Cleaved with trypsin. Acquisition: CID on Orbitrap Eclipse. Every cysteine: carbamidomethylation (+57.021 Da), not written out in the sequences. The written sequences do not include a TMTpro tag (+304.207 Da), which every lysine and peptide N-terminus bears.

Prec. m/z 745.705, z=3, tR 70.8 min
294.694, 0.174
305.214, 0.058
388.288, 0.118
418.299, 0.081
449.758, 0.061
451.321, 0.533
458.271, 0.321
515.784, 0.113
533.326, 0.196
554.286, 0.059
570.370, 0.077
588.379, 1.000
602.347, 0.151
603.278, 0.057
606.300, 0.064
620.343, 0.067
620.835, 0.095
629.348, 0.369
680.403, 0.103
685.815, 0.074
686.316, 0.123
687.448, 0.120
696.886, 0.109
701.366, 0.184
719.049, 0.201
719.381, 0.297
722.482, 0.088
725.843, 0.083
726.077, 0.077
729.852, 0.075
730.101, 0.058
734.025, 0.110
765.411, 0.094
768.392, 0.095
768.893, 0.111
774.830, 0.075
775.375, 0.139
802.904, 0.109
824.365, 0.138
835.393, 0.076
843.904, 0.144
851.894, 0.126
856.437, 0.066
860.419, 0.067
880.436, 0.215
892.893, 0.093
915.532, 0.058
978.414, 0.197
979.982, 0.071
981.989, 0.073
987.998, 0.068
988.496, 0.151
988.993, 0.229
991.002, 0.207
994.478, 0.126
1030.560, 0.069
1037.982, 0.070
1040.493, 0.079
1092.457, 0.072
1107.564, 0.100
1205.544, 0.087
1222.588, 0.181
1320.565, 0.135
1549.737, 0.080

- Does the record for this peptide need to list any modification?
  Yes; phosphorylation on S3.

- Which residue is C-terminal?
  Lysine, i.e. K.

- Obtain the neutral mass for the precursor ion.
  The value is 2234.093 Da, the product of (m/z − 1.00728) and 3.

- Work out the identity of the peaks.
  - y1+, 451.321
- y2+, 588.379
- y2++, 294.694
- y3+, 687.448
- y5+, 915.532
- y5++, 458.271
- y6+, 1030.560
- y6++, 515.784
- y8++, 629.348
- y10++, 768.392
- y11++, 851.894
- b1+, 418.299
- b2+, 533.326
- b5+, 978.414
- b6+, 1092.457
- b7+, 1205.544
- b8+, 1320.565
- b12++, 892.893
- y2-H2O+, 570.370
- y5-NH3++, 449.758
- y8-H2O++, 620.343
- y8-NH3++, 620.835
- y11-H3PO4++, 802.904
- y12-H3PO4++, 860.419
- b3-H3PO4+, 602.347
- b4-H3PO4+, 765.411
- b5-H3PO4+, 880.436
- b6-H3PO4+, 994.478
- b7-H3PO4+, 1107.564
- b8-H3PO4+, 1222.588
- b11-H3PO4+, 1549.737
- b12-H3PO4++, 843.904
- tag ion, 305.214
- y10++ isotope, 768.893

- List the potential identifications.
  * IDS[Phospho]YDNIDNNVHK (99%)

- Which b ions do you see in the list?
  b1, b2, b5, b6, b7, b8 and b12.

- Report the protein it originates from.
  START domain-containing protein (PF3D7_0911100, Q8I341), residues 430 to 442.

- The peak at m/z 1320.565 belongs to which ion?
  m/z 1320.565 = b8+; the first 8 residues (IDSYDNID), charge 1+.

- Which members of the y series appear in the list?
  y1, y2, y3, y5, y6, y8, y10 and y11.